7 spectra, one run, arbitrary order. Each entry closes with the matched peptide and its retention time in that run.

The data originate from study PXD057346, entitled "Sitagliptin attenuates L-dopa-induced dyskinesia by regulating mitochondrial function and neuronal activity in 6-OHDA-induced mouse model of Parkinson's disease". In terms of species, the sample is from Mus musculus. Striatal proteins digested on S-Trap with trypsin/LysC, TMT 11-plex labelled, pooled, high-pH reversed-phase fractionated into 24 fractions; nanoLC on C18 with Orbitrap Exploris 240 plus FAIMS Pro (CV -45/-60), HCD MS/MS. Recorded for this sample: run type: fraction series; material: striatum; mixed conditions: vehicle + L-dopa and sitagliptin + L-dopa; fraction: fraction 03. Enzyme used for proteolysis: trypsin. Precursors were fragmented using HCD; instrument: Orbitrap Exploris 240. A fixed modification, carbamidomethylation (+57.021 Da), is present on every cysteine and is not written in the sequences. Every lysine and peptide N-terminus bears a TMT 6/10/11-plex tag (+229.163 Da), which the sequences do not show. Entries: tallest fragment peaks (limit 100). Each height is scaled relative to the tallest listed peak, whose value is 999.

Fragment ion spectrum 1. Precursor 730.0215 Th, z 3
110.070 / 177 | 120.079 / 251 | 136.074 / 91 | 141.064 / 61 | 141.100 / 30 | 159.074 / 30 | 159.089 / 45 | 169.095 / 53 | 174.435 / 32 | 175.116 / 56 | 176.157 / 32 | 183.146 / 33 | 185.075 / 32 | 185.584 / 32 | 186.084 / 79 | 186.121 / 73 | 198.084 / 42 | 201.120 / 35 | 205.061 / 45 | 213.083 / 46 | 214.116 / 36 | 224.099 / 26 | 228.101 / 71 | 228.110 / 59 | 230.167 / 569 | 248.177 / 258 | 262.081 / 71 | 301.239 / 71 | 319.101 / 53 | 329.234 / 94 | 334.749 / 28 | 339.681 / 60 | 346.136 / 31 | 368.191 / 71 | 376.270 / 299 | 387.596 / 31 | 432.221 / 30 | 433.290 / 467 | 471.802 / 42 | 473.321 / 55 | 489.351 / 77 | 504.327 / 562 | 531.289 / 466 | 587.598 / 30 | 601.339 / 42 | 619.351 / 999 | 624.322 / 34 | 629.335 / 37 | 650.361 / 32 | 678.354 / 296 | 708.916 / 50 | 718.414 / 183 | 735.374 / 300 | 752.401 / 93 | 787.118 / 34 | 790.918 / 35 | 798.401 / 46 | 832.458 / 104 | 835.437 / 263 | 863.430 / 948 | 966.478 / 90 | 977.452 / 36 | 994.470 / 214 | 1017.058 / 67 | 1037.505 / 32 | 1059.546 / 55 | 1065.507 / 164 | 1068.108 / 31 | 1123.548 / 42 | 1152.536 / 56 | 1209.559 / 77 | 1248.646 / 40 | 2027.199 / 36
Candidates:
#1 VSDFGQMASGM[Oxidation]NVDAGK 99%
Annotated peaks:
| m/z | ion |
|---|---|
| 376.270 | y1 |
| 433.290 | y2 |
| 504.327 | y3 |
| 619.351 | y4 |
| 718.414 | y5 |
| 832.458 | y6 |
| 1123.548 | y9 |
| 329.234 | b1 |
| 531.289 | b3 |
| 678.354 | b4 |
| 735.374 | b5 |
| 863.430 | b6 |
| 994.470 | b7 |
| 1065.507 | b8 |
| 1152.536 | b9 |
| 1209.559 | b10 |
| 601.339 | y4-H2O |
| 1059.546 | y9-CH4SO |
| 977.452 | b7-NH3 |
| 301.239 | a1 |
| 650.361 | a4 |
| 835.437 | a6 |
| 966.478 | a7 |
| 1037.505 | a8 |
| 141.064 | AS-H2O internal |
| 159.074 | AS internal |
| 186.084 | GQ internal |
| 186.121 | NV-CO internal |
| 205.061 | GM[Oxidation] internal |
| 214.116 | NV internal |
| 262.081 | M[Oxidation]N internal |
| 319.101 | GM[Oxidation]N internal |
| 120.079 | immonium F |
| 230.167 | whole tag |
tR = 63.6 min

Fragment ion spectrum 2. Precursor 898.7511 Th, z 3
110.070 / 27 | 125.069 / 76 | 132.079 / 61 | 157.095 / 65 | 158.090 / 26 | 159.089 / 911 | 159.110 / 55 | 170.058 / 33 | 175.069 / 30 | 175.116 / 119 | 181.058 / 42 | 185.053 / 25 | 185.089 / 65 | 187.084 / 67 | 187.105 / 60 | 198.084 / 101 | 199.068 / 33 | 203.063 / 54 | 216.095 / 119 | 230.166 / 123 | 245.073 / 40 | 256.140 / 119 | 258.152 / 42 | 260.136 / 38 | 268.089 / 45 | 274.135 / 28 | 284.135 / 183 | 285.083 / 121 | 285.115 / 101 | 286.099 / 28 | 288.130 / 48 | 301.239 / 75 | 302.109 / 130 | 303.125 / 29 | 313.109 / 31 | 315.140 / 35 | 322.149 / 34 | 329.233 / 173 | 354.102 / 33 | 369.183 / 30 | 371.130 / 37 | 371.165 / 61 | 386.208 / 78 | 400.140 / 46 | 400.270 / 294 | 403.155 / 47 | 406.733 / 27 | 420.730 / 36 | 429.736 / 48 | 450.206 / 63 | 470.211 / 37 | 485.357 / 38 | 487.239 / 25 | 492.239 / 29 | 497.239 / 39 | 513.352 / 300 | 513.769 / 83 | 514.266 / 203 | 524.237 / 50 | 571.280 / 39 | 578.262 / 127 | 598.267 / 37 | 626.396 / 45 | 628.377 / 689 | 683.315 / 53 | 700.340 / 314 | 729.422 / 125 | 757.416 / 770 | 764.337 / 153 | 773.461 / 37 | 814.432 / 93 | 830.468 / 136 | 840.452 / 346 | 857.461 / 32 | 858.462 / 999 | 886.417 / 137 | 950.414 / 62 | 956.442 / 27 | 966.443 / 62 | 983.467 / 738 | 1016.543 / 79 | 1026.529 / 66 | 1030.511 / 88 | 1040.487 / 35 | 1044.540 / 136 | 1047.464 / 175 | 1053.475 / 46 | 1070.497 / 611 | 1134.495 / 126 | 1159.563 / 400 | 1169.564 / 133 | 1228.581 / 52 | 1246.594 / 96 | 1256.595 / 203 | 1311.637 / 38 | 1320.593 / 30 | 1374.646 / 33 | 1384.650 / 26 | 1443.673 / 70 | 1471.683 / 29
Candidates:
#1 VAIDETWDSQSVSPWWQQM[Oxidation]R 99%
Annotated peaks:
| m/z | ion |
|---|---|
| 175.116 | y1 |
| 322.149 | y2 |
| 450.206 | y3 |
| 578.262 | y4 |
| 764.337 | y5 |
| 950.414 | y6 |
| 1047.464 | y7 |
| 524.237 | y7^2 |
| 1134.495 | y8 |
| 1320.593 | y10 |
| 329.233 | b1 |
| 400.270 | b2 |
| 513.352 | b3 |
| 628.377 | b4 |
| 757.416 | b5 |
| 858.462 | b6 |
| 1044.540 | b7 |
| 1159.563 | b8 |
| 1246.594 | b9 |
| 1374.646 | b10 |
| 158.090 | y1-NH3 |
| 258.152 | y2-CH4SO |
| 386.208 | y3-CH4SO |
| 514.266 | y4-CH4SO |
| 700.340 | y5-CH4SO |
| 886.417 | y6-CH4SO |
| 983.467 | y7-CH4SO |
| 492.239 | y7-CH4SO^2 |
| 1070.497 | y8-CH4SO |
| 1169.564 | y9-CH4SO |
| 1256.595 | y10-CH4SO |
| 1384.650 | y11-CH4SO |
| 1471.683 | y12-CH4SO |
| 840.452 | b6-H2O |
| 1026.529 | b7-H2O |
| 1228.581 | b9-H2O |
| 1443.673 | b11-H2O |
| 301.239 | a1 |
| 485.357 | a3 |
| 729.422 | a5 |
| 830.468 | a6 |
| 1016.543 | a7 |
| 157.095 | SP-CO internal |
| 159.110 | SV-CO internal |
| 175.069 | DS-CO internal |
| 185.053 | DS-H2O internal |
| 185.089 | SP internal |
| 187.105 | SV internal |
| 198.084 | SQ-H2O internal |
| 203.063 | DS internal |
| 216.095 | SQ internal |
| 245.073 | DE internal |
| 256.140 | PW-CO internal |
| 260.136 | TW-CO internal |
| 274.135 | SVS internal |
| 284.135 | PW internal |
| 285.115 | SQS-H2O internal |
| 288.130 | TW internal |
| 302.109 | WD internal |
| 303.125 | SQS internal |
| 315.140 | WQ internal |
| 371.165 | SPW internal |
| 403.155 | TWD internal |
| 470.211 | PWW internal |
| 598.267 | PWWQ internal |
| 159.089 | immonium W |
| 230.166 | whole tag |
tR = 97.5 min

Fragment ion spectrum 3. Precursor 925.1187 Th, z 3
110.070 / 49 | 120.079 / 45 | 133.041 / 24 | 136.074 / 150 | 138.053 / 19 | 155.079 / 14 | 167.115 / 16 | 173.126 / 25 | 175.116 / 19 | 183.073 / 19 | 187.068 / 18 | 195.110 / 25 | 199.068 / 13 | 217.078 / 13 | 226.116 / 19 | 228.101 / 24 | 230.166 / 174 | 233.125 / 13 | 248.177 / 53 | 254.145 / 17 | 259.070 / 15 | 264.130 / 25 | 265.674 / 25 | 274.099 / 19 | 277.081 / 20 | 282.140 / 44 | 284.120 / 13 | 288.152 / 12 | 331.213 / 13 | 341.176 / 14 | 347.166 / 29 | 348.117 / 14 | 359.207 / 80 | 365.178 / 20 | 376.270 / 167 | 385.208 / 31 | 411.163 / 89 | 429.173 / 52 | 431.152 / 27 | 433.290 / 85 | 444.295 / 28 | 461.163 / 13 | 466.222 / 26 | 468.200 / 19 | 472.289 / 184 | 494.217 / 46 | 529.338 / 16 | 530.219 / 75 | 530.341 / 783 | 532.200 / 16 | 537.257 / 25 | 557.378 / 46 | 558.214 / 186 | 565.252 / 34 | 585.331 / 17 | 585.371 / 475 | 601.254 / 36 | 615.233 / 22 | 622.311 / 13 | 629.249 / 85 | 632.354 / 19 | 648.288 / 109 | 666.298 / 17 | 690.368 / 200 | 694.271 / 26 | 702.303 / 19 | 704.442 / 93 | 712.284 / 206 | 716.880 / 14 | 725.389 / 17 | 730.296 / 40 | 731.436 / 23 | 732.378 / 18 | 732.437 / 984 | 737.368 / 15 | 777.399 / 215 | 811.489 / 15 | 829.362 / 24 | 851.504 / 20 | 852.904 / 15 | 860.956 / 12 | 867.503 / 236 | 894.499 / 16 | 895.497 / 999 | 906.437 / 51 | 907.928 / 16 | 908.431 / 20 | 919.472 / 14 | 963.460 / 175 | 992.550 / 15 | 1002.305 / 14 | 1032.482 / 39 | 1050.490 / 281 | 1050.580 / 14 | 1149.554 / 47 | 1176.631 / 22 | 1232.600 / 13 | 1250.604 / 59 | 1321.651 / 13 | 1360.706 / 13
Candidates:
#1 ELLFYPPSM[Oxidation]EATVSGESCPGK 99%
Annotated peaks:
| m/z | ion |
|---|---|
| 376.270 | y1 |
| 433.290 | y2 |
| 530.341 | y3 |
| 265.674 | y3^2 |
| 690.368 | y4 |
| 777.399 | y5 |
| 906.437 | y6 |
| 963.460 | y7 |
| 1050.490 | y8 |
| 1149.554 | y9 |
| 1250.604 | y10 |
| 1321.651 | y11 |
| 359.207 | b1 |
| 472.289 | b2 |
| 585.371 | b3 |
| 732.437 | b4 |
| 895.497 | b5 |
| 992.550 | b6 |
| 1176.631 | b8 |
| 1032.482 | y8-H2O |
| 1232.600 | y10-H2O |
| 331.213 | a1 |
| 444.295 | a2 |
| 557.378 | a3 |
| 704.442 | a4 |
| 867.503 | a5 |
| 155.079 | PG internal |
| 167.115 | PP-CO internal |
| 187.068 | GE internal |
| 195.110 | PP internal |
| 199.068 | ES-H2O internal |
| 217.078 | ES internal |
| 259.070 | M[Oxidation]E-H2O internal |
| 264.130 | PPS-H2O internal |
| 274.099 | SGE internal |
| 277.081 | M[Oxidation]E internal |
| 282.140 | PPS internal |
| 288.152 | TVS internal |
| 348.117 | M[Oxidation]EA internal |
| 429.173 | PPSM[Oxidation] internal |
| 461.163 | PSM[Oxidation]E internal |
| 532.200 | PSM[Oxidation]EA internal |
| 558.214 | PPSM[Oxidation]E internal |
| 629.249 | PPSM[Oxidation]EA internal |
| 120.079 | immonium F |
| 133.041 | immonium C(cam) |
| 136.074 | immonium Y |
| 230.166 | whole tag |
tR = 86.1 min

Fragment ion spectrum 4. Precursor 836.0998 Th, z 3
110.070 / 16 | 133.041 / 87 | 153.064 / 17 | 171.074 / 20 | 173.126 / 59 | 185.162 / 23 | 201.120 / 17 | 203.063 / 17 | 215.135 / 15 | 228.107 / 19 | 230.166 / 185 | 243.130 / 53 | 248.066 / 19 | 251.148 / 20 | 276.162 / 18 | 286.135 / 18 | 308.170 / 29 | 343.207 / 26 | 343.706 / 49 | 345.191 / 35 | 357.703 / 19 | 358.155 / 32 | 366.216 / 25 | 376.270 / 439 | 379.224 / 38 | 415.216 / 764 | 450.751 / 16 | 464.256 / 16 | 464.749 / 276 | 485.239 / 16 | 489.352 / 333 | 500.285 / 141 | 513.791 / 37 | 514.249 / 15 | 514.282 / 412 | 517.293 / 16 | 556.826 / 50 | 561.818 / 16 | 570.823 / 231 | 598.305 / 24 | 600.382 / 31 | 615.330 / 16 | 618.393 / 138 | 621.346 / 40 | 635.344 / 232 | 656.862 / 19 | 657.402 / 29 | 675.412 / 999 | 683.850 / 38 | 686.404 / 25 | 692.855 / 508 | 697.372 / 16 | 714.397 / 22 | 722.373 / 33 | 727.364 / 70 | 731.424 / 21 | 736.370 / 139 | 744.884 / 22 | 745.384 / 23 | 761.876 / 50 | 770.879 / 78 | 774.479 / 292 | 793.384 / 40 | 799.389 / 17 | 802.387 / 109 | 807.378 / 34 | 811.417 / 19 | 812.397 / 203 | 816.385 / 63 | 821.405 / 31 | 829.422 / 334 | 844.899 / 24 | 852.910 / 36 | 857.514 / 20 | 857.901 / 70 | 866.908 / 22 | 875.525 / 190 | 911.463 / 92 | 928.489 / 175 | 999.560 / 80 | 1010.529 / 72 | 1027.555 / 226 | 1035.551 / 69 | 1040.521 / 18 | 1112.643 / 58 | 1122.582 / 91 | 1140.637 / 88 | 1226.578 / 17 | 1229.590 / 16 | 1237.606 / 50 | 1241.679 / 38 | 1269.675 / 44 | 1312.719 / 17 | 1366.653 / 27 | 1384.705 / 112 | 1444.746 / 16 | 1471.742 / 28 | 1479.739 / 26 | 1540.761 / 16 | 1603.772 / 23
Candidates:
#1 DRNVDVVLEDSCTVGEIK 99%
Annotated peaks:
| m/z | ion |
|---|---|
| 376.270 | y1 |
| 489.352 | y2 |
| 618.393 | y3 |
| 675.412 | y4 |
| 774.479 | y5 |
| 875.525 | y6 |
| 1035.551 | y7 |
| 1122.582 | y8 |
| 1237.606 | y9 |
| 1366.653 | y10 |
| 1479.739 | y11 |
| 345.191 | b1 |
| 251.148 | b2^2 |
| 615.330 | b3 |
| 308.170 | b3^2 |
| 714.397 | b4 |
| 357.703 | b4^2 |
| 829.422 | b5 |
| 415.216 | b5^2 |
| 928.489 | b6 |
| 464.749 | b6^2 |
| 1027.555 | b7 |
| 514.282 | b7^2 |
| 1140.637 | b8 |
| 570.823 | b8^2 |
| 1269.675 | b9 |
| 635.344 | b9^2 |
| 1384.705 | b10 |
| 692.855 | b10^2 |
| 1471.742 | b11 |
| 736.370 | b11^2 |
| 816.385 | b12^2 |
| 866.908 | b13^2 |
| 600.382 | y3-H2O |
| 657.402 | y4-H2O |
| 857.514 | y6-H2O |
| 598.305 | b3-NH3 |
| 697.372 | b4-NH3 |
| 811.417 | b5-H2O |
| 812.397 | b5-NH3 |
| 911.463 | b6-NH3 |
| 1010.529 | b7-NH3 |
| 561.818 | b8-H2O^2 |
| 683.850 | b10-H2O^2 |
| 727.364 | b11-H2O^2 |
| 807.378 | b12-H2O^2 |
| 857.901 | b13-H2O^2 |
| 686.404 | a4 |
| 999.560 | a7 |
| 1112.643 | a8 |
| 1241.679 | a9 |
| 173.126 | TV-CO internal |
| 201.120 | TV internal |
| 203.063 | DS internal |
| 215.135 | LE-CO internal |
| 243.130 | LE internal |
| 248.066 | SC internal |
| 286.135 | VGE internal |
| 358.155 | LED internal |
| 485.239 | RNVD internal |
| 133.041 | immonium C(cam) |
| 230.166 | whole tag |
tR = 67.2 min

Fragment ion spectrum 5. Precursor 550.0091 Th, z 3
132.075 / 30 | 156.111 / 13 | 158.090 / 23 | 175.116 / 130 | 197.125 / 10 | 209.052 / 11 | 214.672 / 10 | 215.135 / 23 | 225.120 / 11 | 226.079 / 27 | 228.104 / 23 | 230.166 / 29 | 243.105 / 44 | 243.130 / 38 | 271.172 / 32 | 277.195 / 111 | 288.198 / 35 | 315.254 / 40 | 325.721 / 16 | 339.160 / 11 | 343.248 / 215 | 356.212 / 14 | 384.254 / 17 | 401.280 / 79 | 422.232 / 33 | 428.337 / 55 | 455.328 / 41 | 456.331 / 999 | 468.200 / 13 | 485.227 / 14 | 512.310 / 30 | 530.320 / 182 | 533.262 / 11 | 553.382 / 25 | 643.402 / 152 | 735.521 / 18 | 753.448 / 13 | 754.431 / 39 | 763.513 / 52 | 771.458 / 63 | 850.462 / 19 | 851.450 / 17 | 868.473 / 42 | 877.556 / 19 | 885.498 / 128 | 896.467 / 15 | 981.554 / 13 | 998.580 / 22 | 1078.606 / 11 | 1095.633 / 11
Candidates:
#1 LIPPLNQLELLR 99%
Annotated peaks:
| m/z | ion |
|---|---|
| 175.116 | y1 |
| 288.198 | y2 |
| 401.280 | y3 |
| 530.320 | y4 |
| 643.402 | y5 |
| 771.458 | y6 |
| 885.498 | y7 |
| 998.580 | y8 |
| 1095.633 | y9 |
| 343.248 | b1 |
| 456.331 | b2 |
| 553.382 | b3 |
| 763.513 | b5 |
| 877.556 | b6 |
| 158.090 | y1-NH3 |
| 271.172 | y2-NH3 |
| 384.254 | y3-NH3 |
| 512.310 | y4-H2O |
| 753.448 | y6-H2O |
| 754.431 | y6-NH3 |
| 868.473 | y7-NH3 |
| 981.554 | y8-NH3 |
| 1078.606 | y9-NH3 |
| 315.254 | a1 |
| 428.337 | a2 |
| 735.521 | a5 |
| 215.135 | LE-CO internal |
| 225.120 | LE-H2O internal |
| 243.105 | NQ internal |
| 243.130 | LE internal |
| 356.212 | LEL internal |
| 422.232 | PPLN internal |
| 485.227 | NQLE internal |
| 230.166 | whole tag |
tR = 109.0 min

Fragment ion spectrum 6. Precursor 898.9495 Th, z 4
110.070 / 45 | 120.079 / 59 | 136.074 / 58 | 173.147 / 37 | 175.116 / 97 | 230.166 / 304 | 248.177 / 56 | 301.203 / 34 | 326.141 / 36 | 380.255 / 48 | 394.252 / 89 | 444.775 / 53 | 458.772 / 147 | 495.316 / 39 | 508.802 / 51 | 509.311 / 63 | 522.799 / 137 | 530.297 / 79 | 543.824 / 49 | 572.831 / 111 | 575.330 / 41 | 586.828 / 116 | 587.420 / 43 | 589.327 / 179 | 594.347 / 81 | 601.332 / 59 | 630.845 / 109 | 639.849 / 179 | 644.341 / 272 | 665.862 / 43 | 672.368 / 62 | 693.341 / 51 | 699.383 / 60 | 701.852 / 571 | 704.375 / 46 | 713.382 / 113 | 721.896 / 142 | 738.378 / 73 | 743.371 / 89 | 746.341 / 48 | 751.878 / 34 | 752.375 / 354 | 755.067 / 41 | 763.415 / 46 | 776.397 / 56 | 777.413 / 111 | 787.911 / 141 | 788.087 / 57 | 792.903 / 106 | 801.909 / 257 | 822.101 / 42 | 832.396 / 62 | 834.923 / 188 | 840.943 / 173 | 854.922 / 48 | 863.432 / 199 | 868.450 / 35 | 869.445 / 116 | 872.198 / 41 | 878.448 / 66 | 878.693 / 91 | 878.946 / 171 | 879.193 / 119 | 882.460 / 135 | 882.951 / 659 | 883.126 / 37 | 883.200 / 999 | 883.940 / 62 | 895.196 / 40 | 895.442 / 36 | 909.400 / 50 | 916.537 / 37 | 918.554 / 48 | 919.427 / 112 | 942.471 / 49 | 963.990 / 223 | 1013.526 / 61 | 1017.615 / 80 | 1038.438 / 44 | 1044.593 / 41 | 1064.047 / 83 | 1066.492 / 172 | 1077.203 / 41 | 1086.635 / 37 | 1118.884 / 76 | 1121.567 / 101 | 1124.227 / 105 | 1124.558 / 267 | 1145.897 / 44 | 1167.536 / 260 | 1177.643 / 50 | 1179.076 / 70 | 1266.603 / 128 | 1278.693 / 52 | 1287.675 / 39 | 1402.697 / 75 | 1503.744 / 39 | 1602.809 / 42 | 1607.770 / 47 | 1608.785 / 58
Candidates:
#1 AKEEQQDDTVYM[Oxidation]GKVTFSCAAGLGQR 99%
Annotated peaks:
| m/z | ion |
|---|---|
| 175.116 | y1 |
| 530.297 | y5 |
| 601.332 | y6 |
| 672.368 | y7 |
| 832.396 | y8 |
| 919.427 | y9 |
| 1066.492 | y10 |
| 1167.536 | y11 |
| 1266.603 | y12 |
| 840.943 | y14^2 |
| 301.203 | b1 |
| 394.252 | b3^2 |
| 916.537 | b4 |
| 458.772 | b4^2 |
| 1044.593 | b5 |
| 522.799 | b5^2 |
| 586.828 | b6^2 |
| 1287.675 | b7 |
| 644.341 | b7^2 |
| 1402.697 | b8 |
| 701.852 | b8^2 |
| 1503.744 | b9 |
| 752.375 | b9^2 |
| 1602.809 | b10 |
| 801.909 | b10^2 |
| 776.397 | b14^3 |
| 693.341 | b8-NH3^2 |
| 743.371 | b9-H2O^2 |
| 792.903 | b10-H2O^2 |
| 1608.785 | b23-NH3^2 |
| 882.951 | precursor-CH4SO^4 |
| 120.079 | immonium F |
| 136.074 | immonium Y |
| 230.166 | whole tag |
| 883.200 | precursor-CH4SO^4 isotope |
tR = 58.0 min

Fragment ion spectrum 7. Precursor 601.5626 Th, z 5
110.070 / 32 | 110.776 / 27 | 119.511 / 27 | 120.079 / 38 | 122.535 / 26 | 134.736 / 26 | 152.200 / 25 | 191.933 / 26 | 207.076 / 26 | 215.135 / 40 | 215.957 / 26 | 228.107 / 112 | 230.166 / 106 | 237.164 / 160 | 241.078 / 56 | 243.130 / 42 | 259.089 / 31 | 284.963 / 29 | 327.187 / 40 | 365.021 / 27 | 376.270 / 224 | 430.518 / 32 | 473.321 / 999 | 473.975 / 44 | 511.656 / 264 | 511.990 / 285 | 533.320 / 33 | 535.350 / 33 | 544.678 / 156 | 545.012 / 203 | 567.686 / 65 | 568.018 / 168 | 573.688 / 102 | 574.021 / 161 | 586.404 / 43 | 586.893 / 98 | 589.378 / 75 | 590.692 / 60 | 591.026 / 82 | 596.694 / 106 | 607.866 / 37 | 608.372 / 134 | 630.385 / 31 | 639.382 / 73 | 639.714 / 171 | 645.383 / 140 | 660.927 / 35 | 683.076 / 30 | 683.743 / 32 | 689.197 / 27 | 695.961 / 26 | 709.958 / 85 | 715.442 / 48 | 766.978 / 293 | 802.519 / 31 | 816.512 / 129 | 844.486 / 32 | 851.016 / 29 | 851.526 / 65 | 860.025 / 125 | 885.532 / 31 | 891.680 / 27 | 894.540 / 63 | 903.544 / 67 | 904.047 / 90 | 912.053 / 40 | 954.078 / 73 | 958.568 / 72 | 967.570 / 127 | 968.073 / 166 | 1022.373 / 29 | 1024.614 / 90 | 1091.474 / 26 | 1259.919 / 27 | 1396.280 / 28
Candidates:
#1 KKIDFVNVSSQLLEELPK 99%
Annotated peaks:
| m/z | ion |
|---|---|
| 376.270 | y1 |
| 473.321 | y2 |
| 237.164 | y2^2 |
| 586.404 | y3 |
| 715.442 | y4 |
| 844.486 | y5 |
| 586.893 | b4^2 |
| 709.958 | b6^2 |
| 766.978 | b7^2 |
| 511.656 | b7^3 |
| 816.512 | b8^2 |
| 544.678 | b8^3 |
| 860.025 | b9^2 |
| 573.688 | b9^3 |
| 903.544 | b10^2 |
| 967.570 | b11^2 |
| 645.383 | b11^3 |
| 683.076 | b12^3 |
| 851.016 | b9-H2O^2 |
| 894.540 | b10-H2O^2 |
| 958.568 | b11-H2O^2 |
| 215.135 | LE-CO internal |
| 241.078 | EE-H2O internal |
| 243.130 | LE internal |
| 259.089 | EE internal |
| 120.079 | immonium F |
| 230.166 | whole tag |
| 511.990 | b7^3 isotope |
| 545.012 | b8^3 isotope |
| 574.021 | b9^3 isotope |
| 904.047 | b10^2 isotope |
| 968.073 | b11^2 isotope |
tR = 104.1 min